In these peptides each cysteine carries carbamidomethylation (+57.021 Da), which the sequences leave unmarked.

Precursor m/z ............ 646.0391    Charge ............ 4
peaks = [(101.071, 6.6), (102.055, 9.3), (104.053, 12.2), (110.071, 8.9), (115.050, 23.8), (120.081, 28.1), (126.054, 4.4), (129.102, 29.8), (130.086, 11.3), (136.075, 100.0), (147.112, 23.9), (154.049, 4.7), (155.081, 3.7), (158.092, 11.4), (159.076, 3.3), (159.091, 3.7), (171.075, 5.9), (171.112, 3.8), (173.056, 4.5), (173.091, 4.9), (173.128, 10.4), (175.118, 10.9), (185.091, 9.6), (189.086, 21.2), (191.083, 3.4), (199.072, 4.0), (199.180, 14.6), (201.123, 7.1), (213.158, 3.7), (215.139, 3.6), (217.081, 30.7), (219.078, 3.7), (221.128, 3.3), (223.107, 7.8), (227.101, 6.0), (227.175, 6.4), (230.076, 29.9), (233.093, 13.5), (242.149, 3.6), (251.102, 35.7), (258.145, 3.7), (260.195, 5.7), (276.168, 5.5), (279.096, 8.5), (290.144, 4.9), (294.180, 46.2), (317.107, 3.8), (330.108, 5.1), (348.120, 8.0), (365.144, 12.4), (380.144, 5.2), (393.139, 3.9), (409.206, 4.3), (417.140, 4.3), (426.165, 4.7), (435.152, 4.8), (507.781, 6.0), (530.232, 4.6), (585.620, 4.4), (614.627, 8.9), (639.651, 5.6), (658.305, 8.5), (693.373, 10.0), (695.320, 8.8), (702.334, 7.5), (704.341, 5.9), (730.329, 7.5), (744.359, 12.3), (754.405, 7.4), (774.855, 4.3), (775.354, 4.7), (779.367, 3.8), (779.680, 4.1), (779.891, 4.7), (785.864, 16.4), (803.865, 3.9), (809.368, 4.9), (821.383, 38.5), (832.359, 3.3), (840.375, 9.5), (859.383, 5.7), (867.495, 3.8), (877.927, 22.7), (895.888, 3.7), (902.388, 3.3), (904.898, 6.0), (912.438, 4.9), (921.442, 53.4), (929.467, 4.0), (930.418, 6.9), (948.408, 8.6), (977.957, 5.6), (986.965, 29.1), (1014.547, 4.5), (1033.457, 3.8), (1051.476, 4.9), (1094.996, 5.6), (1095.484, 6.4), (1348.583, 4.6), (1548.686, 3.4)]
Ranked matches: {"GGDYSEMSLAYRPSHADATYDFK": 0.99}
Formula: C113H161N29O39S; Calculated monoisotopic mass: 2580.1227 Da; Bond coverage: 15 of 22; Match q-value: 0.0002; Species: Marchantia polymorpha; Order not fixed by the main ion series: Y11-H15, A18-Y20
Annotation: 102.055 imm E | 104.053 imm M | 110.071 imm H | 115.050 b2 | 120.081 imm F | 129.102 y1-18 | 130.086 y1-17 | 136.075 imm Y | 147.112 y1 | 155.081 int. AT-18 | 173.056 int. GD | 173.091 int. AT | 173.128 int. SL-28 | 185.091 int. PS | 189.086 int. SE-28 | 191.083 int. MS-28 | 199.072 int. SE-18 | 201.123 int. SL | 217.081 int. SE | 219.078 int. MS | 223.107 int. YS-28 | 230.076 b3 | 233.093 int. YS-18 | 251.102 int. YS | 276.168 y2-18 | 279.096 int. DY | 294.180 y2 | 330.108 int. SEM-18 | 348.120 int. SEM | 365.144 a4 | 380.144 int. YSE | 393.139 b4 | 409.206 y3 | 426.165 int. YDF | 435.152 int. SEMS | 585.620 y15^3 | 614.627 y16^3 | 658.305 y17^3 | 730.329 y19^3 | 744.359 y6 | 785.864 y13^2 | 821.383 y14^2 | 859.383 y7 | 877.927 y15^2 | 912.438 y16-18^2 | 921.442 y16^2 | 930.418 y8 | 977.957 y17-18^2 | 986.965 y17^2 | 1051.476 y18^2 | 1094.996 y19^2

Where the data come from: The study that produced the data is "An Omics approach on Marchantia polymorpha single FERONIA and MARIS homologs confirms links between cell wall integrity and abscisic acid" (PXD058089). The biological material was derived from Marchantia polymorpha. Sample conditions: run type: fraction series; material: thallus with rhizoids; pooled conditions: Tak-1, Tak-2, Mpfer-1, Mpmri-1; extract: strong cation exchange fractionation; fraction: SCX fraction 8. Protease: trypsin. Setup: Q Exactive Plus, HCD.